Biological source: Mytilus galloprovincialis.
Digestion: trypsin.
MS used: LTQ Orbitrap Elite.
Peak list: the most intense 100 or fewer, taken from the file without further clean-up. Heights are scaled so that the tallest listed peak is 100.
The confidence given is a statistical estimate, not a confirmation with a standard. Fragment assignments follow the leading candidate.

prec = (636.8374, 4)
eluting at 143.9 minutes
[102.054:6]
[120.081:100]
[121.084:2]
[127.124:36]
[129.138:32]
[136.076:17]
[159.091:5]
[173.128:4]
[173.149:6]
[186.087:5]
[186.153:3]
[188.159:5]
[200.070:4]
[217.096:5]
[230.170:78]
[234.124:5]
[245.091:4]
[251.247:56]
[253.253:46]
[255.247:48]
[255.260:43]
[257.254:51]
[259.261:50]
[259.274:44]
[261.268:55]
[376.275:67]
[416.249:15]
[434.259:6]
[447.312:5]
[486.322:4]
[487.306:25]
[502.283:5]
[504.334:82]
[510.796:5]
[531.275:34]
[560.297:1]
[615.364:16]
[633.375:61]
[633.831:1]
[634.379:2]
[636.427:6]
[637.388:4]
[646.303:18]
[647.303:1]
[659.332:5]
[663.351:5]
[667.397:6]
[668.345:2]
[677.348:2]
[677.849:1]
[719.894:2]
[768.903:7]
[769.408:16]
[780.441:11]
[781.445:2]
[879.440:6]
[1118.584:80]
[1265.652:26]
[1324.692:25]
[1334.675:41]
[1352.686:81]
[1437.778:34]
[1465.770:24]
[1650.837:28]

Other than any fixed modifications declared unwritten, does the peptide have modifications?
Yes, the peptide is modified: a TMT 6/10/11-plex tag on the N-terminus, deamidation on N2, a TMT 6/10/11-plex tag on K4 and a TMT 6/10/11-plex tag on K15.

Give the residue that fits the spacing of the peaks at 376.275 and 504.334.
Measured gap 128.059 versus residue mass 128.059: a match to glutamine (Q).

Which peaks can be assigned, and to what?
m/z 376.275: y1
m/z 504.334: y2
m/z 633.375: y3
m/z 780.441: y4
m/z 416.249: b1
m/z 531.275: b2
m/z 646.303: b3
m/z 502.283: b4 2+
m/z 1118.584: b5
m/z 1265.652: b6
m/z 1352.686: b7
m/z 1465.770: b8
m/z 768.903: b9 2+
m/z 1650.837: b10
m/z 486.322: y2-H2O
m/z 487.306: y2-NH3
m/z 615.364: y3-H2O
m/z 1334.675: b7-H2O
m/z 1324.692: a7
m/z 1437.778: a8
m/z 186.087: AN internal
m/z 102.054: E immonium
m/z 120.081: F immonium
m/z 159.091: W immonium
m/z 230.170: whole tag
m/z 127.124: tag reporter
m/z 129.138: tag reporter
m/z 121.084: F immonium M+1
m/z 634.379: y3 M+1
m/z 647.303: b3 M+1
m/z 781.445: y4 M+1

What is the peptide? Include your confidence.
[TMT6plex]-WN[Deamidated]DK[TMT6plex]DFSIANNFEQK[TMT6plex] (prob. 99%)

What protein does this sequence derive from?
Vitellinogen open beta-sheet domain-containing protein (MGAL_10B011716, A0A8B6HL13), residues 696 to 710 (not unique: other genes encoding it, 1).

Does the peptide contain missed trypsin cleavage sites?
The enzyme failed to cut after K4, giving a count of 1.